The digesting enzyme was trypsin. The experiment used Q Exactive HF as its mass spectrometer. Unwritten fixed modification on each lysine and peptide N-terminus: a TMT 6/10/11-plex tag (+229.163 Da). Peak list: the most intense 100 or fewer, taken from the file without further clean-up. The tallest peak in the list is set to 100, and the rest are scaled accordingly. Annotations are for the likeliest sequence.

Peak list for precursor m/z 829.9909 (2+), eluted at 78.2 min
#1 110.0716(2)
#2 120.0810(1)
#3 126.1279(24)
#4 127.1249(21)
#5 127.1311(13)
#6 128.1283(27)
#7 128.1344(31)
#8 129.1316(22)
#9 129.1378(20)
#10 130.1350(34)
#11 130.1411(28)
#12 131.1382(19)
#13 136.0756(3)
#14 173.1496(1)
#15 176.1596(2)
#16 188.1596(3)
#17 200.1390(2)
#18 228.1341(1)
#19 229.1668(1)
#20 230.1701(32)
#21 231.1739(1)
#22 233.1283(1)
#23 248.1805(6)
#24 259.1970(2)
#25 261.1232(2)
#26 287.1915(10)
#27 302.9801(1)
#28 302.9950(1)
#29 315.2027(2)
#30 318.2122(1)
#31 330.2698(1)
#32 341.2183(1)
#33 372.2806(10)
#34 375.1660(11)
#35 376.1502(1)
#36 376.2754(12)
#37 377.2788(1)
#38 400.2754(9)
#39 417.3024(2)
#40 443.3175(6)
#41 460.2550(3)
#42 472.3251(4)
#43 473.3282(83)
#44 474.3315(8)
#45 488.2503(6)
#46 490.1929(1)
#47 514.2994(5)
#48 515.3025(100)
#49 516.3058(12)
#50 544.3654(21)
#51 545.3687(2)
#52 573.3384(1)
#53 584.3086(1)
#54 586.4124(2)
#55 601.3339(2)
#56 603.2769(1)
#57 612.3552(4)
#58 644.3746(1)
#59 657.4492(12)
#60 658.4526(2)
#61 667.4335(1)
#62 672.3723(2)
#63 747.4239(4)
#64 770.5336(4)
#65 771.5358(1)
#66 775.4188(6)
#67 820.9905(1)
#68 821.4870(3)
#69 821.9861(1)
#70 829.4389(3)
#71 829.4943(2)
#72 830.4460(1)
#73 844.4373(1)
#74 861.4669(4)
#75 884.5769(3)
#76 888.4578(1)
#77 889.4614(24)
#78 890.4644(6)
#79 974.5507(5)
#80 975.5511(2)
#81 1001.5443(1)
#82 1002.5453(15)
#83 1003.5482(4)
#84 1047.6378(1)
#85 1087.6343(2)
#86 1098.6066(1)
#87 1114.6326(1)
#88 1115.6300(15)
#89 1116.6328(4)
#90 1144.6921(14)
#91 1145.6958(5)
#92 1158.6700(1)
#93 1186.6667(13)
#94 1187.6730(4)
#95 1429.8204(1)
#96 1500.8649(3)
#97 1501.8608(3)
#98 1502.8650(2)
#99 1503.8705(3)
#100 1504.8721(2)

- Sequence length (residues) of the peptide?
  Number of residues: 11.

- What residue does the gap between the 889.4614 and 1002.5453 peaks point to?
  Delta = 113.0839; match: leucine or isoleucine (L/I) (residue mass 113.0841).

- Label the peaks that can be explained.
  376.2754 y1+
473.3282 y2+
544.3654 y3+
657.4492 y4+
770.5336 y5+
884.5769 y6+
1047.6378 y7+
1144.6921 y8+
287.1915 b1+
400.2754 b2+
515.3025 b3+
612.3552 b4+
775.4188 b5+
889.4614 b6+
1002.5453 b7+
1115.6300 b8+
1186.6667 b9+
1098.6066 b8-NH3+
259.1970 a1+
372.2806 a2+
747.4239 a5+
861.4669 a6+
974.5507 a7+
1087.6343 a8+
1158.6700 a9+
820.9905 prec-H2O++
821.4870 prec-NH3++
200.1390 internal-NI-CO
228.1341 internal-NI
233.1283 internal-PY-CO
261.1232 internal-PY
341.2183 internal-NIL
375.1660 internal-PYN
376.1502 internal-DPY
488.2503 internal-PYNI
490.1929 internal-DPYN
601.3339 internal-PYNIL
672.3723 internal-PYNILA
136.0756 immonium Y
230.1701 cleaved tag
126.1279 tag reporter
127.1249 tag reporter
127.1311 tag reporter
128.1283 tag reporter
128.1344 tag reporter
129.1316 tag reporter
129.1378 tag reporter
130.1350 tag reporter
130.1411 tag reporter
131.1382 tag reporter
231.1739 cleaved tag M+1
377.2788 y1+ M+1
474.3315 y2+ M+1
516.3058 b3+ M+1
545.3687 y3+ M+1
658.4526 y4+ M+1
771.5358 y5+ M+1
821.9861 prec-NH3++ M+1
890.4644 b6+ M+1
975.5511 a7+ M+1
1003.5482 b7+ M+1
1116.6328 b8+ M+1
1145.6958 y8+ M+1
1187.6730 b9+ M+1

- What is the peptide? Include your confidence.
  1) GLDPYNILAPK [99%]

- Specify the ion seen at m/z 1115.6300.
  That's b8+ at m/z 1115.6300, in other words the first 8 residues (GLDPYNIL), charge 1+.

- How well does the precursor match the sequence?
  Calculated m/z 829.9977 implies an error of -8.2 ppm.